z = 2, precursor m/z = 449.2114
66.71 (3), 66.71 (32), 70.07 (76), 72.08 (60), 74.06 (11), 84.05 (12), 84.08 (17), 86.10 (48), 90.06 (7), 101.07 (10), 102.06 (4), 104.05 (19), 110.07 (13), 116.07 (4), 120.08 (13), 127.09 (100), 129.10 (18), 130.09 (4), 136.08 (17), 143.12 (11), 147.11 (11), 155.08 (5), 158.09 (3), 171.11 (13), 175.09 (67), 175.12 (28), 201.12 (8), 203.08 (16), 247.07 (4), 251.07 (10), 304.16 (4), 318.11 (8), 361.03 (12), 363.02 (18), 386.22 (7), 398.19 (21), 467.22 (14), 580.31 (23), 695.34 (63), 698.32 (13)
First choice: AMDLYER
Estimated probability: 99%
PTMs: none
Molecular formula: C38H60N10O13S
Monoisotopic mass: 896.4062 Da
Backbone bonds with an ion: 5 of 6
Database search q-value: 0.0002
Organism: Myxococcus xanthus
Matched peaks: [(175.09, "a2"), (695.34, "y5"), (86.10, "Imm-L/I"), (175.12, "y1"), (580.31, "y4"), (104.05, "Imm-M"), (136.08, "Imm-Y"), (203.08, "b2"), (467.22, "y3"), (84.05, "Imm-E-H2O"), (318.11, "b3"), (102.06, "Imm-E"), (304.16, "y2"), (158.09, "y1-NH3")]

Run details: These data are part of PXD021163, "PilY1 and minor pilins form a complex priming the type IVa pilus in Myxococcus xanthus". The specimen is from Myxococcus xanthus DK 1622. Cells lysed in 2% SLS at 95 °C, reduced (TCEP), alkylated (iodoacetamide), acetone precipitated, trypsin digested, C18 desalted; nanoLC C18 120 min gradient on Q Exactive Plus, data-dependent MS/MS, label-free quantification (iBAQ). Recorded for this sample: strain: DK1622 derivative. The proteins were cleaved with trypsin.